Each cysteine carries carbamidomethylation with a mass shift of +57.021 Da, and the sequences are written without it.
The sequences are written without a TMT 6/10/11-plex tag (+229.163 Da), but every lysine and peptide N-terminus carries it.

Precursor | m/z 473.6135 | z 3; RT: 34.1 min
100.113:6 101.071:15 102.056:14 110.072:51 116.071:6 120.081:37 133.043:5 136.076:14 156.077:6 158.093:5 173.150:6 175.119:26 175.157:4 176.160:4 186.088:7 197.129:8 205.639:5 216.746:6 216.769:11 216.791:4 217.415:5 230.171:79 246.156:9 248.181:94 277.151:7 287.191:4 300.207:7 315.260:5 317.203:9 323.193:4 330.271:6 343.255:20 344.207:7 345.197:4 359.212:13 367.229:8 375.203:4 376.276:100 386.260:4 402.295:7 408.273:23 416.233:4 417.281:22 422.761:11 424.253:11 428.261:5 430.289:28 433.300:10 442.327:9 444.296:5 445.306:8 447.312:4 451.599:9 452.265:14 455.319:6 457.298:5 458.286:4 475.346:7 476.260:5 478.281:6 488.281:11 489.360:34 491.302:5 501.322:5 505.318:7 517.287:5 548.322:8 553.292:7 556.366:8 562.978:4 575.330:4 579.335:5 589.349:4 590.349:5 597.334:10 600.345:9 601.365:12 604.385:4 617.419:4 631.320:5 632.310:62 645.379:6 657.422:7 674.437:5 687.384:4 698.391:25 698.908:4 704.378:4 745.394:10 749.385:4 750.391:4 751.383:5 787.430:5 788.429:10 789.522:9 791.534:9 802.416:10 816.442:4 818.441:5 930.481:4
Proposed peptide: DATDLGQLK [secure]
Calculated mass: 1417.8182 Da
Precursor error: +0.3 ppm
Explained intensity: 29%
Organism: Rattus norvegicus
Precursor neutral mass: 1417.819 Da
Explained peaks:
mz,ion
101.071,imm Q
230.171,intact tag
317.203,a1
345.197,b1
376.276,y1
416.233,b2
489.360,y2
517.287,b3
617.419,y3
632.310,b4
674.437,y4
745.394,b5
802.416,b6
930.481,b7

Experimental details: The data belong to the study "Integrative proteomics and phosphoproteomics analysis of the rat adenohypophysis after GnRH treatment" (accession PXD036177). The analysed material came from Rattus norvegicus. Recorded for this sample: material: adenohypophysis; multiplexed conditions: negative control and GnRH (gonadorelin) treated. Proteolytic enzyme: trypsin. Run on Q Exactive HF, fragmented with HCD.